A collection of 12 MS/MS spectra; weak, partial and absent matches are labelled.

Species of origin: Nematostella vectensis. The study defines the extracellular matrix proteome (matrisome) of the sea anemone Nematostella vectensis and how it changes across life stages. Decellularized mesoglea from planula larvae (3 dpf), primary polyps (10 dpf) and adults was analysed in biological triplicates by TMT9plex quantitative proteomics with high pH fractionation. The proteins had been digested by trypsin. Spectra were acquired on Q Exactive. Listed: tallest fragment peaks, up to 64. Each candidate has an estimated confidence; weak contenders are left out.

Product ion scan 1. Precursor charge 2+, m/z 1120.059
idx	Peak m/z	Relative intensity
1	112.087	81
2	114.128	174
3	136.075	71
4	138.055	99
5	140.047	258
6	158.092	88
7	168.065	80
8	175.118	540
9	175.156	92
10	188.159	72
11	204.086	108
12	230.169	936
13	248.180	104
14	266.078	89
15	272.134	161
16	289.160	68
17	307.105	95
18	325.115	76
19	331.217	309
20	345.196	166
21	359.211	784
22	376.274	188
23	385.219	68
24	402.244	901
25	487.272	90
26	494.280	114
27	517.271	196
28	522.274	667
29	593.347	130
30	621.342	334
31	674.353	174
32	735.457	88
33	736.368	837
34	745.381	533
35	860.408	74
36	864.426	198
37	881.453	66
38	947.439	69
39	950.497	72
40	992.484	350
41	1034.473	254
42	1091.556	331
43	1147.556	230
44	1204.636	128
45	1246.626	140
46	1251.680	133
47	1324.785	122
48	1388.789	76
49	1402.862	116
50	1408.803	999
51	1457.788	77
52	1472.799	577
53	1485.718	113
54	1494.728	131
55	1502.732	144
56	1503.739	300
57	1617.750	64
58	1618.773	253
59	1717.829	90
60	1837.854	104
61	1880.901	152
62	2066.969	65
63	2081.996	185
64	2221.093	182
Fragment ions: y1 +R at 175.118; y2 +N at 289.160; y3 +L at 402.244; y4 +D at 517.271; y6 +VE at 745.381; y7 +D at 860.408; y8 +S at 947.439; y9 +S at 1034.473; y10 +I at 1147.556; y11 +V at 1246.626; y13 +QQ at 1502.732; b1 +[TMT6plex]-E at 359.211; b2 +Y at 522.274; b3 +V at 621.342; b4 +D at 736.368; b5 +Q at 864.426; b6 +Q at 992.484; b7 +V at 1091.556; b8 +I at 1204.636; y1-NH3 at 158.092; y2-NH3 at 272.134; y3-NH3 at 385.219; y13-NH3 at 1485.718; a1 at 331.217; a2 at 494.280; a3 at 593.347; immonium R-NH3 at 112.087; immonium Y at 136.075; cleaved tag at 230.169; y13 isotope at 1503.739
Possible identities:
1) [TMT6plex]-EYVDQQVISSDVEDLNR as its M+1 isotope, 99%
Cleavages seen: 15 of 16
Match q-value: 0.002
Protein match: Uncharacterized protein (NEMVEDRAFT_v1g238805, A7RJU3)

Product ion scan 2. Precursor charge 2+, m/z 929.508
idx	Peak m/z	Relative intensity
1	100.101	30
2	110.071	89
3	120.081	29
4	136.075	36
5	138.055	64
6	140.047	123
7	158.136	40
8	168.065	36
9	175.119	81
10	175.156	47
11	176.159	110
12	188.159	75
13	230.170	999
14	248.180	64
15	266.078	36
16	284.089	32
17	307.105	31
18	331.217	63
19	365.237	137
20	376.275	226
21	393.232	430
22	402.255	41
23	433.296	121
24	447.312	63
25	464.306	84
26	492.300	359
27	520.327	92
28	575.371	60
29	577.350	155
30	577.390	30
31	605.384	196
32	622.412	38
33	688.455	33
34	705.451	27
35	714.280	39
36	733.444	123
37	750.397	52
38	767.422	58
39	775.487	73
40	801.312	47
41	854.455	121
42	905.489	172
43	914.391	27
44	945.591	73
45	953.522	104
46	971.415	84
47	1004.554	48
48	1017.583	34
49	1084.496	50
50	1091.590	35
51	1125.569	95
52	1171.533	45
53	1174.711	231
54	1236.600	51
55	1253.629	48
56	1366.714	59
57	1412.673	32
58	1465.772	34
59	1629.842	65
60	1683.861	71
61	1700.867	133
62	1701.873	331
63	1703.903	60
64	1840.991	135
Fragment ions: y1 +K[TMT6plex] at 376.275; y2 +G at 433.296; y3 +S at 520.327; y4 +G at 577.350; y5 +W[Trp->Kynurenin] at 767.422; y6 +S at 854.455; y7 +V at 953.522; y9 +GD at 1125.569; y10 +Q at 1253.629; y11 +L at 1366.714; y12 +V at 1465.772; b1 +[TMT6plex]-Y at 393.232; b2 +V at 492.300; b3 +L at 605.384; b4 +Q at 733.444; b6 +GD at 905.489; b7 +V at 1004.554; b8 +S at 1091.590; y5-NH3 at 750.397; y10-NH3 at 1236.600; a1 at 365.237; a2 at 464.306; a3 at 577.390; a4 at 705.451; immonium Y at 136.075; cleaved tag at 230.170
Possible identities:
1) [TMT6plex]-YVLQGDVSW[Trp->Kynurenin]GSGK[TMT6plex], 90%
Cleavages seen: 11 of 12
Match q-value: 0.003
Protein match: Trypsin-containing gene product B (trypsinB, A0A1T4JH32)

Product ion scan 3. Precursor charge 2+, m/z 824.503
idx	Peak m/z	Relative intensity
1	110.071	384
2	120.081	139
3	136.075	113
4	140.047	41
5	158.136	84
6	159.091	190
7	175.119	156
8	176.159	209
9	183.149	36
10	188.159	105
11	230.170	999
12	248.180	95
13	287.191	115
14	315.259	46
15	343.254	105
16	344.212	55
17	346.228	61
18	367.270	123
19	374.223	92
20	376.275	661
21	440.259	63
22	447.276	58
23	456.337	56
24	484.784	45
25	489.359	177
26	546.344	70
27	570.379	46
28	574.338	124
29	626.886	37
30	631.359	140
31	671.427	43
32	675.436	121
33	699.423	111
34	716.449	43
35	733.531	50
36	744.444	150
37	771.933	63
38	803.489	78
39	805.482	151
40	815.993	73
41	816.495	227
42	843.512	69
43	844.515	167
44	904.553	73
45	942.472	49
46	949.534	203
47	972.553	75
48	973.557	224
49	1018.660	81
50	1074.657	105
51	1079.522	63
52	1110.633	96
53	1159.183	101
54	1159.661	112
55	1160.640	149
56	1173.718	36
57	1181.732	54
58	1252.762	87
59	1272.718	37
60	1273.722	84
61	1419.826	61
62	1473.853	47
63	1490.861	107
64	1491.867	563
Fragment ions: y1 +K[TMT6plex] at 376.275; y2 +I at 489.359; y3 +W at 675.436; b1 +[TMT6plex]-G at 287.191; b2 +S at 374.223; b4 +TV at 574.338; b5 +G at 631.359; b6 +L at 744.444; b7 +V at 843.512; b8 +E at 972.553; a2 at 346.228; a3 at 447.276; a4 at 546.344; a6 at 716.449; immonium W at 159.091; cleaved tag at 230.170; b7 isotope at 844.515; b8 isotope at 973.557
Possible identities:
1) [TMT6plex]-GSTVGLVEWIK[TMT6plex] as its M+1 isotope, 99%
Cleavages seen: 9 of 10
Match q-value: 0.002
Protein match: RNA helicase (NEMVEDRAFT_v1g95706, A7RWA7)

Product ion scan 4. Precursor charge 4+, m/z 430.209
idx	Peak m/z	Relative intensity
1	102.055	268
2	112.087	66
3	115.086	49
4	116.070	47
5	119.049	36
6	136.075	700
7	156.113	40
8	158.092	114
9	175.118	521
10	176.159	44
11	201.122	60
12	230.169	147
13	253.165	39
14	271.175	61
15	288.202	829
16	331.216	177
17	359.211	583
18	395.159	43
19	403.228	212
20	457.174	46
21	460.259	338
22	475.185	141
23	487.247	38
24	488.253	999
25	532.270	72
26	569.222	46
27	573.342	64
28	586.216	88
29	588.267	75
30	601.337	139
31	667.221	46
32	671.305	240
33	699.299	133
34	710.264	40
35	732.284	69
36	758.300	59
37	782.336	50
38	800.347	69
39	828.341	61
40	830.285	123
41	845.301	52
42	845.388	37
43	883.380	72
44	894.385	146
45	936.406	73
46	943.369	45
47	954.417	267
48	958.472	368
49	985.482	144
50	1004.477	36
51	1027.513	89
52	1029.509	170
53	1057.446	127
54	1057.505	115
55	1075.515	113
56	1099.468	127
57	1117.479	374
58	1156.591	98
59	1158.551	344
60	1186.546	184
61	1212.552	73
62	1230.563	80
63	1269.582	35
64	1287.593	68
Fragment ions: y1 +R at 175.118; y2 +L at 288.202; y3 +D at 403.228; y4 +E at 532.270; y7 +IAE[Cation:Ca] at 883.380; y8 +A at 954.417; y9 +Y at 1117.479; y10 +I at 1230.563; b1 +[TMT6plex]-E at 359.211; b2 +E at 488.253; b3 +I at 601.337; b8 at 1186.546; y1-NH3 at 158.092; y2-NH3 at 271.175; y8-H2O at 936.406; y9-H2O at 1099.468; y10-H2O at 1212.552; y11-H2O++ at 671.305; a1 at 331.216; a2 at 460.259; a3 at 573.342; a8 at 1158.551; immonium E at 102.055; immonium R-NH3 at 112.087; immonium Y at 136.075; cleaved tag at 230.169
Possible identities:
1) [TMT6plex]-EEIYAIAEEDLR, carrying a calcium ion in place of two protons (+37.947 Da) at an undetermined site, 90%
Protein match: Failed axon connections homolog (NEMVEDRAFT_v1g98829, A7RZI7)

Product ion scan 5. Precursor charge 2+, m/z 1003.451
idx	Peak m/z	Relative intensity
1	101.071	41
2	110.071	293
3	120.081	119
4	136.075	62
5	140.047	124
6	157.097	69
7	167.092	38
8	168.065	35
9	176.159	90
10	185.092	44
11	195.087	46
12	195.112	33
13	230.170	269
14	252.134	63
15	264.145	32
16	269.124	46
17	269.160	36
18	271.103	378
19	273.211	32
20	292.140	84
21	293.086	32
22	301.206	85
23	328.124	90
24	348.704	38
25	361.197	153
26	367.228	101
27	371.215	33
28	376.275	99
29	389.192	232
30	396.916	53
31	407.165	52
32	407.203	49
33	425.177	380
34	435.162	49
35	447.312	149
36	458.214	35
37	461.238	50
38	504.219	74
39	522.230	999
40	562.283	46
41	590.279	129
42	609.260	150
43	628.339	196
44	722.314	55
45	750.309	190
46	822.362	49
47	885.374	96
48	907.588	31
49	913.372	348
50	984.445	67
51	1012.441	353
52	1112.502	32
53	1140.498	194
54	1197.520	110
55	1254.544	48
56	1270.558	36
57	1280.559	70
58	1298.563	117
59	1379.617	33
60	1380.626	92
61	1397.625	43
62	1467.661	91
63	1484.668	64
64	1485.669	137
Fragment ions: y2 +HD at 271.103; y3 +G at 328.124; y4 +P at 425.177; y5 +P at 522.230; y6 +S at 609.260; b1 +[TMT6plex]-A at 301.206; b2 +C[Carbamidomethyl] at 461.238; b3 +E at 590.279; b4 +C[Carbamidomethyl] at 750.309; b5 +Y at 913.372; b6 +V at 1012.441; b7 +Q at 1140.498; b8 +G at 1197.520; b9 +T at 1298.563; b10 +V at 1397.625; b11 +S at 1484.668; y4-H2O at 407.165; y5-H2O at 504.219; b9-H2O at 1280.559; b10-H2O at 1379.617; a1 at 273.211; a3 at 562.283; a4 at 722.314; a5 at 885.374; a6 at 984.445; a7 at 1112.502; internal SP-CO at 157.097; internal GH-CO at 167.092; internal SP at 185.092; internal GH at 195.087; internal PP at 195.112; internal PPG at 252.134; internal PGH at 292.140; internal PPGH at 389.192; immonium Q at 101.071; immonium H at 110.071; immonium Y at 136.075; cleaved tag at 230.170
Possible identities:
1) [TMT6plex]-AC[Carbamidomethyl]EC[Carbamidomethyl]YVQGTVSPPGHD, 99%
Cleavages seen: 14 of 15
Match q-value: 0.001
Protein match: Laminin subunit gamma-1 (NEMVEDRAFT_v1g119462, A7SIF3)

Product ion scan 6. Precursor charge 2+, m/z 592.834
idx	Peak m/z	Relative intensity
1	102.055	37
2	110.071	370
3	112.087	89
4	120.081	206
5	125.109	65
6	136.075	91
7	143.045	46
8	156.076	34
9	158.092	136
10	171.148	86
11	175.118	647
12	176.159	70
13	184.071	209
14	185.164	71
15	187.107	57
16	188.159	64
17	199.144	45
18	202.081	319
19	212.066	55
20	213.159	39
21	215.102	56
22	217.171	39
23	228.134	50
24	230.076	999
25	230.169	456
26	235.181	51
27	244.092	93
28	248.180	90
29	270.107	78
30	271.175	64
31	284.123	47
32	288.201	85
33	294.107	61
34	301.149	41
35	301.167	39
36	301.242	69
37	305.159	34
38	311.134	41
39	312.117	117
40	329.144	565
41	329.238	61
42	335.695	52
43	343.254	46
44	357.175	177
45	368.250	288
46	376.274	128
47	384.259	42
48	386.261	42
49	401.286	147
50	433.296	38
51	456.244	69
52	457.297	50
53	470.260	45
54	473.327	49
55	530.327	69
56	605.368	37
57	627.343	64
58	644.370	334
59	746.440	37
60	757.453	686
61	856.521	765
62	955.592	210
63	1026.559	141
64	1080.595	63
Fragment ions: y1 +R at 175.118; y2 +I at 288.201; y3 +L at 401.286; y4 +E at 530.327; y5 +N at 644.370; y6 +I at 757.453; y7 +V at 856.521; y8 +V at 955.592; b2 +ND at 230.076; b3 +V at 329.144; y1-NH3 at 158.092; y2-NH3 at 271.175; y3-NH3 at 384.259; y5-NH3 at 627.343; b2-H2O at 212.066; b3-H2O at 311.134; b3-NH3 at 312.117; a2 at 202.081; a3 at 301.149; internal VV-CO at 171.148; internal VI-CO at 185.164; internal DV-CO at 187.107; internal VV at 199.144; internal VI at 213.159; internal DV at 215.102; internal IN at 228.134; internal NE at 244.092; internal INE at 357.175; internal VINE at 456.244; internal INEL at 470.260; immonium E at 102.055; immonium R-NH3 at 112.087
Possible identities:
1) NDVVINELIR, 99%
Cleavages seen: 8 of 9
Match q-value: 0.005
Protein match: 26S proteasome non-ATPase regulatory subunit 7 (NEMVEDRAFT_v1g161920, A7RRK5)

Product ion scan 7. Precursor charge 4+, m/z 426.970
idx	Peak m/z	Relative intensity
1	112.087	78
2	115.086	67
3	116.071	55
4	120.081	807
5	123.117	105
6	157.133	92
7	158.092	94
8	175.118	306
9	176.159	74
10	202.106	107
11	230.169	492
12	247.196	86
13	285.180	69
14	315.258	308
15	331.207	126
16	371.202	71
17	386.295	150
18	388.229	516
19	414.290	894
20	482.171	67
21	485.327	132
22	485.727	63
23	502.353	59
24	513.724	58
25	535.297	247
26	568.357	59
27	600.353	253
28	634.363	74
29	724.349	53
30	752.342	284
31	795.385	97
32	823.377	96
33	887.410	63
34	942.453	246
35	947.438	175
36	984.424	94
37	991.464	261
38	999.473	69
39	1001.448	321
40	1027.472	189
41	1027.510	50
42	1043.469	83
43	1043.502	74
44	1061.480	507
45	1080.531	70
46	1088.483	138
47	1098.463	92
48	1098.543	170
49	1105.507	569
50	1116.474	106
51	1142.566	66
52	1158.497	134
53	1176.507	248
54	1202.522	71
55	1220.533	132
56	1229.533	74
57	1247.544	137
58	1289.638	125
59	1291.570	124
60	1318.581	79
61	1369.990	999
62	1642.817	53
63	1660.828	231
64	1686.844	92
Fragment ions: no assignments
Possible identities: not identified

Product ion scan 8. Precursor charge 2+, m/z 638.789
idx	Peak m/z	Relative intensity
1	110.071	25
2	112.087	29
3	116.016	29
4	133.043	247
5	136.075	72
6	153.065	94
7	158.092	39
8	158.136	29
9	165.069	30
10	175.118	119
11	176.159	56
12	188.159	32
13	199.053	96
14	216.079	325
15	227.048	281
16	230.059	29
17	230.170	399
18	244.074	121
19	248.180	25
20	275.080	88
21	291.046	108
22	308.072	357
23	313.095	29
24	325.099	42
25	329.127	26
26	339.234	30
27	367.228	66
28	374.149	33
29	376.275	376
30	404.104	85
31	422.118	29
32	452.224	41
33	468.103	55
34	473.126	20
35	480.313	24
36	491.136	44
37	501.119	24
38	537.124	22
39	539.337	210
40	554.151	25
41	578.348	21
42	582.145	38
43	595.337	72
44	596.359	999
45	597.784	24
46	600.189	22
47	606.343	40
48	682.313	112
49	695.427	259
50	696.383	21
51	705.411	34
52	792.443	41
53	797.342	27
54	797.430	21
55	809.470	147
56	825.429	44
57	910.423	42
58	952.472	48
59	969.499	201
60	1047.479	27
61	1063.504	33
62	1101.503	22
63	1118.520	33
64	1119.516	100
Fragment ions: y1 +K[TMT6plex] at 376.275; y2 +Y at 539.337; y3 +G at 596.359; y4 +V at 695.427; y5 +N at 809.470; y6 +C[Carbamidomethyl] at 969.499; b2 +C[Carbamidomethyl]M[Oxidation] at 308.072; b3 +C[Carbamidomethyl] at 468.103; b4 +N at 582.145; y3-H2O at 578.348; y5-NH3 at 792.443; y6-NH3 at 952.472; b2-CH4SO at 244.074; b3-CH4SO at 404.104; a1 at 133.043; a4 at 554.151; internal C[Carbamidomethyl]N at 275.080; internal C[Carbamidomethyl]NV at 374.149; internal M[Oxidation]C[Carbamidomethyl]N at 422.118; immonium Y at 136.075; cleaved tag at 230.170
Possible identities:
1) C[Carbamidomethyl]M[Oxidation]C[Carbamidomethyl]NVGYK[TMT6plex], 99%
Cleavages seen: 6 of 7
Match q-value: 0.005
Protein match: Uncharacterized protein (NEMVEDRAFT_v1g212, A7SBZ1)

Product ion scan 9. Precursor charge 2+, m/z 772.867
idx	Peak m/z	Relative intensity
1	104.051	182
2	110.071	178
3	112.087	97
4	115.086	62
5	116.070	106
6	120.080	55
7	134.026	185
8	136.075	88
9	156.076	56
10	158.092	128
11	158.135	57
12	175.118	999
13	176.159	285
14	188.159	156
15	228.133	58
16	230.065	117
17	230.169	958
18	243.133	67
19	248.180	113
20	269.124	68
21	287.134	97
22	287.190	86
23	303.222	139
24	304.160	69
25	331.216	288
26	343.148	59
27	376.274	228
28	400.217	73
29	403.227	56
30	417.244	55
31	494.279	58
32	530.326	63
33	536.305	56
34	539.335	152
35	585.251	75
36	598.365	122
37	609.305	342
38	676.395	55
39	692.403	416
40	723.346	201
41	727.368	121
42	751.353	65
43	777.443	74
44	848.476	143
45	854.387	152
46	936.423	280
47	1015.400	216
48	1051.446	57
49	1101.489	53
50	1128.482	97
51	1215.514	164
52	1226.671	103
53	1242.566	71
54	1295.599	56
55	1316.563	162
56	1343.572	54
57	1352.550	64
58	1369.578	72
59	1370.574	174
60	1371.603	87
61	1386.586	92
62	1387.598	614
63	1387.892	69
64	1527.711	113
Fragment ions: no assignments
Possible identities: unknown

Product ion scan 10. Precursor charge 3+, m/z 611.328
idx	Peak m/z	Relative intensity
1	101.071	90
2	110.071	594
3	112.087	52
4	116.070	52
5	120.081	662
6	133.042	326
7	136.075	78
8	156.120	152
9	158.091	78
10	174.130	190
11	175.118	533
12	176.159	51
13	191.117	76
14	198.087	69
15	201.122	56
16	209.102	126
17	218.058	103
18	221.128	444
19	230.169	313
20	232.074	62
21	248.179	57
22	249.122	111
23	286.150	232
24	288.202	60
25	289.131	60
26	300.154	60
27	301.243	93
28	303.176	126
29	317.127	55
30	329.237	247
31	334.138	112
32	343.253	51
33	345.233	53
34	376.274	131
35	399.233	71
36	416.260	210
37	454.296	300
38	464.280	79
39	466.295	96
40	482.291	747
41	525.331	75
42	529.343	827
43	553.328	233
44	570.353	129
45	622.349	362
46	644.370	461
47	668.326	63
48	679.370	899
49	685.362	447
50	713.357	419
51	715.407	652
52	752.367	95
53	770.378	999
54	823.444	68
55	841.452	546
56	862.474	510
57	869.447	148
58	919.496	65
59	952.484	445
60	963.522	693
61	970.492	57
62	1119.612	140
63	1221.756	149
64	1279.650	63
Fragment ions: y1 +R at 175.118; y2 +Q at 303.176; y3 +L at 416.260; y4 +L at 529.343; y5 +D at 644.370; y6 +A at 715.407; y7 +F at 862.474; y8 +T at 963.522; y10 +GV at 1119.612; y11 +C[Carbamidomethyl] at 1279.650; y13++ +H[Oxidation]A at 752.367; b1 +[TMT6plex]-V at 329.237; b2 +H[Oxidation] at 482.291; b3 +A at 553.328; b4 +C[Carbamidomethyl] at 713.357; b5 +G at 770.378; b6 +V at 869.447; b7 +T at 970.492; y1-NH3 at 158.091; y2-NH3 at 286.150; y3-NH3 at 399.233; b2-H2O at 464.280; b7-H2O at 952.484; a1 at 301.243; a2 at 454.296; a3 at 525.331; a4 at 685.362; a6 at 841.452; internal VT at 201.122; internal C[Carbamidomethyl]G at 218.058; internal TF-CO at 221.128; internal AC[Carbamidomethyl] at 232.074; internal TF at 249.122; internal ADL at 300.154; internal C[Carbamidomethyl]GV at 317.127; internal FAD at 334.138; immonium Q at 101.071; immonium H at 110.071; immonium R-NH3 at 112.087; immonium F at 120.081; immonium C(cam) at 133.042; cleaved tag at 230.169
Possible identities:
1) [TMT6plex]-VH[Oxidation]AC[Carbamidomethyl]GVTFADLLQR, 75%
2) other, 25%

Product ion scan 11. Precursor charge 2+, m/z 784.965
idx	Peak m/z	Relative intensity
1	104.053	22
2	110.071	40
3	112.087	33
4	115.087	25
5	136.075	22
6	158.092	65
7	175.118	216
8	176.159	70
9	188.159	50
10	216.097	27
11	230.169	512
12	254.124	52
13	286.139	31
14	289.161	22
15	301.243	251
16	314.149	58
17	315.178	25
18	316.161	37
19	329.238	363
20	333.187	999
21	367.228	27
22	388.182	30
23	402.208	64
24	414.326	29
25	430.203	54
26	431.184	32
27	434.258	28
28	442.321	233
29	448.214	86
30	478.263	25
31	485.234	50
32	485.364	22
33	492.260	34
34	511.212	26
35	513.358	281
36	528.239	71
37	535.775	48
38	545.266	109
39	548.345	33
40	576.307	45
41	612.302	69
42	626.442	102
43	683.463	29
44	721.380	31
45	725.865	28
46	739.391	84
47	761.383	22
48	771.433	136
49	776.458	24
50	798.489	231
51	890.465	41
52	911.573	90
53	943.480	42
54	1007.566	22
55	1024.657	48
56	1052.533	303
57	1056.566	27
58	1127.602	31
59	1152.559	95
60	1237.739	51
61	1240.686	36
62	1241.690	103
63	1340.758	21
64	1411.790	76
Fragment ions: y1 +R at 175.118; y3 +GT at 333.187; y4 +N[Deamidated] at 448.214; y5 +P at 545.266; y7 +LL at 771.433; y9 +GD at 943.480; y10 +I at 1056.566; y11 +A at 1127.602; y12 +L at 1240.686; b1 +[TMT6plex]-V at 329.238; b2 +L at 442.321; b3 +A at 513.358; b4 +I at 626.442; b5 +G at 683.463; b6 +D at 798.489; b7 +L at 911.573; b8 +L at 1024.657; y1-NH3 at 158.092; y3-H2O at 315.178; y3-NH3 at 316.161; y4-H2O at 430.203; y4-NH3 at 431.184; y5-NH3 at 528.239; a1 at 301.243; a2 at 414.326; a3 at 485.364; internal IGD at 286.139; immonium R-NH3 at 112.087; cleaved tag at 230.169
Possible identities:
1) [TMT6plex]-VLAIGDLLPN[Deamidated]GTR, 99%
Cleavages seen: 11 of 12
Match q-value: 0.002
Protein match: Pyruvate carboxylase (NEMVEDRAFT_v1g159334, A7RIZ0)

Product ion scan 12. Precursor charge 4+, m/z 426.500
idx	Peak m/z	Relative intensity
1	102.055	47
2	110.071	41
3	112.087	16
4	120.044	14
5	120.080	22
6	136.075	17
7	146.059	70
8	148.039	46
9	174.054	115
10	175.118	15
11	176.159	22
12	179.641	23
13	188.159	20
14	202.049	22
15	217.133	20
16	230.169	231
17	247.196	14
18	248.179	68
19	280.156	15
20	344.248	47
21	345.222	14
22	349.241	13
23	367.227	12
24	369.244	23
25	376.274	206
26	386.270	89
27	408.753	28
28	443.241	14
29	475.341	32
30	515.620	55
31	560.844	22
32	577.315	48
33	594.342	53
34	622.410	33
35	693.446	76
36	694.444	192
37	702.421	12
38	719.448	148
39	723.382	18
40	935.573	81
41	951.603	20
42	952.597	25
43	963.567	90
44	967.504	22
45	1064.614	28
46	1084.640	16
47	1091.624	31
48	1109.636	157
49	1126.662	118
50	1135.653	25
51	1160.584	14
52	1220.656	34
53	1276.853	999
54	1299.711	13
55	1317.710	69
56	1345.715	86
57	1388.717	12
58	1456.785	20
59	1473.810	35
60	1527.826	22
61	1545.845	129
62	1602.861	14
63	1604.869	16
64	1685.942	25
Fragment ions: y1 +K[TMT6plex] at 376.274; y2 +W[Dioxidation] at 594.342; y3 +E at 723.382; y5 +PF at 967.504; y7 +PR at 1220.656; y8 +P at 1317.710; b1 +[TMT6plex]-R at 386.270; b7 at 1109.636; b8+++ +W[Dioxidation] at 443.241; y2-NH3 at 577.315; b4-NH3 at 719.448; b5-NH3++ at 408.753; b6-NH3 at 963.567; b7-H2O at 1091.624; immonium E at 102.055; immonium R-NH3 at 112.087; immonium F at 120.080; cleaved tag at 230.169
Possible identities:
1) [TMT6plex]-RPPRPFEW[Dioxidation]K[TMT6plex], 90%
Cleavages seen: 6 of 8
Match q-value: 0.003
Protein match: Uncharacterized protein (NEMVEDRAFT_v1g243450, A7S7W7)